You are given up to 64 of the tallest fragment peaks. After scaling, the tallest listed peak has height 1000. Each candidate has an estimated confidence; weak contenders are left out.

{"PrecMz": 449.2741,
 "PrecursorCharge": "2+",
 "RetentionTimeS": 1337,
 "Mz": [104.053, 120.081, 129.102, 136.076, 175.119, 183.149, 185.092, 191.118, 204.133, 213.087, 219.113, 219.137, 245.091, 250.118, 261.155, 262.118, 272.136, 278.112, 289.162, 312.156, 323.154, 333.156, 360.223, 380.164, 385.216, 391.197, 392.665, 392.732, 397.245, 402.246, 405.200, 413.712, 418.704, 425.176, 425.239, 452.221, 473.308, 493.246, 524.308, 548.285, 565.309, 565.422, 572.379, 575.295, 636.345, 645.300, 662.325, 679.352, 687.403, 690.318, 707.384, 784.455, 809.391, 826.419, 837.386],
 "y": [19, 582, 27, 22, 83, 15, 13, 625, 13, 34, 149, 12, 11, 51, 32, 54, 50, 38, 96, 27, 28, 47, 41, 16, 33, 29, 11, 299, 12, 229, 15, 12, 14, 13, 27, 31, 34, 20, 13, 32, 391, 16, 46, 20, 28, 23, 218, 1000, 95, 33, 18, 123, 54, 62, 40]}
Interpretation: IPDVIVGGK (very likely)
Chemical formula: C41H72N10O12; Theoretical neutral mass: 896.5331 Da; Share of listed intensity explained: 15%; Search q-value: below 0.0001; Protein: Twitching motility protein (Amuc_0166, B2ULW6); Location: 303-311; Taxon: Akkermansia muciniphila; Measured neutral mass: 896.534 Da; Order not shown by the fragments: G8-K9
Fragment ions:
mz,ion
129.102,y1-H2O+
183.149,a2+
204.133,y2+
261.155,y3+
360.223,y4+
392.732,y8++
397.245,a4+
425.239,b4+
473.308,y5+
572.379,y6+
687.403,y7+
784.455,y8+
Likely interfering peptide: AFNYLNR (2+), giving y1+ 175.119, b2+ 219.113, y2+ 289.162, b3+ 333.156, y3+ 402.246, y4+ 565.309, y5+ 679.352, y6+ 826.419

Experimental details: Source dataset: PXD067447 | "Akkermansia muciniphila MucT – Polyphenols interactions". Sample source (organism): Akkermansia muciniphila ATCC BAA-835. Conditions of this sample: strain: MucT (ATCC BAA-835); material: cells; medium: basal medium; treatment: vehicle control; time: 21 h. Digested with trypsin. How were the spectra acquired? On Orbitrap Exploris 480, using HCD.